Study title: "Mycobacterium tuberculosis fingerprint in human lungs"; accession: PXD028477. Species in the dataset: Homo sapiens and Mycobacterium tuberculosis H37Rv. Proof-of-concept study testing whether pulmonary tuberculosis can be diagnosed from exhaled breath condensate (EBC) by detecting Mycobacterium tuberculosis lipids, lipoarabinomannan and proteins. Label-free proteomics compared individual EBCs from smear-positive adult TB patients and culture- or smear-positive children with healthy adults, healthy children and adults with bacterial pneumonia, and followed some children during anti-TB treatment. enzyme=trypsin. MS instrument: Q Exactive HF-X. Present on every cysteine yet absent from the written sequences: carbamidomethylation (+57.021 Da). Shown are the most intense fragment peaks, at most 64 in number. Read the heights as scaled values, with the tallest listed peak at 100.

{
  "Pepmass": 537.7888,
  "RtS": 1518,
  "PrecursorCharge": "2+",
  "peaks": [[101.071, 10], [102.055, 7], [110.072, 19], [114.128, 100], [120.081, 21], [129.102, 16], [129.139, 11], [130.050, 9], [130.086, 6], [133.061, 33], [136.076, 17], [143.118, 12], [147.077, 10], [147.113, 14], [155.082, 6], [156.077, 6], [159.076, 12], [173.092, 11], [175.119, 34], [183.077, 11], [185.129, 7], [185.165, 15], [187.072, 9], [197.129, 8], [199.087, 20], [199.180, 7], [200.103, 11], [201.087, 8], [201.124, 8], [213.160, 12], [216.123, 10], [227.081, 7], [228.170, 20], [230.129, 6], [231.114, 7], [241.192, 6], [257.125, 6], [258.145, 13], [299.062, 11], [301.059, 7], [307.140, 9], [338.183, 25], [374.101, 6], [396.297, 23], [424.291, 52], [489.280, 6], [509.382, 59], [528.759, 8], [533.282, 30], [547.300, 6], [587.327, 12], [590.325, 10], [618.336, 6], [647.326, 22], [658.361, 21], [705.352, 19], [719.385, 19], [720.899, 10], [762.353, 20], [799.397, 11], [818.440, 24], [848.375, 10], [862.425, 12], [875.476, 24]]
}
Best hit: AQGVTAPAGFR
Confidence in the match: secure
Alternative assignments: nothing close
Calculated mass: 1073.5618 Da | Precursor mass error: +1.2 ppm | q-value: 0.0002 | Species: Mycobacterium tuberculosis | Neutral mass: 1073.563 Da | Order taken from the database: A1-Q2, P7-F10
Peak annotations:
imm(Q) 101.071
imm(F) 120.081
y1 175.119
b2-NH3 183.077
b2 200.103
b3 257.125
b4-H2O 338.183
y5 547.300
y6 618.336
y7 719.385
y9 875.476